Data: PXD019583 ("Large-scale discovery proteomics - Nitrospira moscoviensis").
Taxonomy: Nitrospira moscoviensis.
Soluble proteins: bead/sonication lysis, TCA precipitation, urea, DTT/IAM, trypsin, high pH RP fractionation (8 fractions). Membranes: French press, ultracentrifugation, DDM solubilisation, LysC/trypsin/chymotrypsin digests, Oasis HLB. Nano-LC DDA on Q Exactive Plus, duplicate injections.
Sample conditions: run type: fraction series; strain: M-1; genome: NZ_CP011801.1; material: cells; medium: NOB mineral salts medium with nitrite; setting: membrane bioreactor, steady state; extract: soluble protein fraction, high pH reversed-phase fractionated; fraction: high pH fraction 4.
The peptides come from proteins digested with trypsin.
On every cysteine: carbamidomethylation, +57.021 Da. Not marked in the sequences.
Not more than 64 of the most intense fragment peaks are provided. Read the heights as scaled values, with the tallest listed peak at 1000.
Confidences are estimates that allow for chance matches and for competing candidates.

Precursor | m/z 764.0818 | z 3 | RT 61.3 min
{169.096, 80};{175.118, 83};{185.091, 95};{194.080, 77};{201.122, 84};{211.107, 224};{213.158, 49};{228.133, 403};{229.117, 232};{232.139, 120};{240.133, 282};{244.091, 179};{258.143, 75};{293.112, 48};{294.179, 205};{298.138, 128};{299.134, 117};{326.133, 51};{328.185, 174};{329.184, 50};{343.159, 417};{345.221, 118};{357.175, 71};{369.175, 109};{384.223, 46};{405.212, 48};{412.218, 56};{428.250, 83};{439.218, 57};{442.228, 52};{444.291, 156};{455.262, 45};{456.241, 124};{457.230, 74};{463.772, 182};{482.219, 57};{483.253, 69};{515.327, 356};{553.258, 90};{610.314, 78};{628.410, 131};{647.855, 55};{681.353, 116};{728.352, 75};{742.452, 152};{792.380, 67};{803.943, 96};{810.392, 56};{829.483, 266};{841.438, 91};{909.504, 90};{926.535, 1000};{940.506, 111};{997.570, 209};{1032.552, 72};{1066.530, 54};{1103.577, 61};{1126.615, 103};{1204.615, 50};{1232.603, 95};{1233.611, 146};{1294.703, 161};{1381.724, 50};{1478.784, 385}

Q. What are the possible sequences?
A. VQDLVEKPSPAEAPSNLAVIGR
Match confidence: secure
Alternative assignments: nothing close

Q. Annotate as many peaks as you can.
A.
mz,ion
169.096,internal PA
175.118,y1
185.091,internal PS
201.122,internal DL-CO
211.107,b2-NH3
213.158,internal LV
228.133,b2
229.117,internal DL
232.139,y2
240.133,internal EK-H2O
244.091,internal QD
258.143,internal EK
298.138,internal PAE
299.134,internal PSN
326.133,b3-NH3
328.185,internal DLV
343.159,b3
345.221,y3
357.175,internal QDL
369.175,internal PAEA
412.218,internal PSNL
428.250,a4
439.218,b4-NH3
442.228,internal EKPS
444.291,y4
456.241,b4
463.772,y9++
482.219,internal PSPAE
483.253,internal PSNLA
515.327,y5
553.258,internal PSPAEA
628.410,y6
647.855,y13++
742.452,y7
803.943,y16++
829.483,y8
909.504,b8
926.535,y9
997.570,y10
1126.615,y11
1294.703,y13
1381.724,y14
1478.784,y15

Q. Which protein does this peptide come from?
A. UTP--glucose-1-phosphate uridylyltransferase (galU, A0A0K2GG59), residues 186 to 207.

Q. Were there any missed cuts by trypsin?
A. It has none.

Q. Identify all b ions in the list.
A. b2, b3, b4 and b8.

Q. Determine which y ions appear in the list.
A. y1, y2, y3, y4, y5, y6, y7, y8, y9, y10, y11, y13, y14, y15 and y16.